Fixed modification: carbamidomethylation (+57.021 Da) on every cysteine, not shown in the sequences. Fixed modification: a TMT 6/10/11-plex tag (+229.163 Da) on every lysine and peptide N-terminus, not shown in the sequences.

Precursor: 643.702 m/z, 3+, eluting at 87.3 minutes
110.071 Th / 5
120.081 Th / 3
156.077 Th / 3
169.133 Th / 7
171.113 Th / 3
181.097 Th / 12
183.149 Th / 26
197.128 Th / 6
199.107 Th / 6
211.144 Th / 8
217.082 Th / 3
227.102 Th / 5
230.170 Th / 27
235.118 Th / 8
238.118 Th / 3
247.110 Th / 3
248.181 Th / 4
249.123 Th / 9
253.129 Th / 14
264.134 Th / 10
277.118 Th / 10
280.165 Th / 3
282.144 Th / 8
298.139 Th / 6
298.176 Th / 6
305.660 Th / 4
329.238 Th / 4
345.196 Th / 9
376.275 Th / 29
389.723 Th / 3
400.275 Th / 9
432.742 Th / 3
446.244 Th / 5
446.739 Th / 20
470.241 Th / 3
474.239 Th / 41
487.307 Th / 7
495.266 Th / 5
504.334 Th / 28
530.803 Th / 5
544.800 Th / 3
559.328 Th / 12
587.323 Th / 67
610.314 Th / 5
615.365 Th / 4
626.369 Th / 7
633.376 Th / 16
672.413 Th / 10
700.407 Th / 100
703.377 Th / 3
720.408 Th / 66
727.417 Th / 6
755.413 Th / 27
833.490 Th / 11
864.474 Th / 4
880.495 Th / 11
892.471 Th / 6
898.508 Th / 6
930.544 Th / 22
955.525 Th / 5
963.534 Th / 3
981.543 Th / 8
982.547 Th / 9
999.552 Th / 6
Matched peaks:
y1 +K	376.28
y2 +Q	504.33
y3 +E	633.38
y4 +S	720.41
y5 +I	833.49
y6 +P	930.54
b1 +D	345.20
b2 +E	474.24
b3 +I	587.32
b4 +L	700.41
b6 +PT	898.51
b7 +T	999.55
y2-NH3	487.31
y3-H2O	615.37
y4-NH3	703.38
b6-H2O	880.50
b7-H2O	981.54
a2	446.24
a3	559.33
a4	672.41
int. PT-CO	171.11
int. PT-H2O	181.10
int. LP-CO	183.15
int. PT	199.11
int. LP	211.14
int. SE	217.08
int. PIS-H2O	280.17
int. PIS	298.18
intact tag	230.17
b7-H2O+i	982.55
Match: DEILPTTPISEQK - 99%
PTMs: only the fixed ones
Calculated monoisotopic mass: 1928.0872 Da
Backbone bonds with an ion: 11 of 12
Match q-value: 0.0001
Protein match: Small ribosomal subunit protein uS3 (Rps3, P62908)
Protein positions: 215-227
Species: Mus musculus
Order not fixed by the main ion series: P5-T6

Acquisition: Sample origin: Mus musculus. The sample: material: jejunal tissue. Proteins were digested with trypsin. Spectra were acquired by HCD fragmentation; the instrument was Orbitrap Fusion Lumos.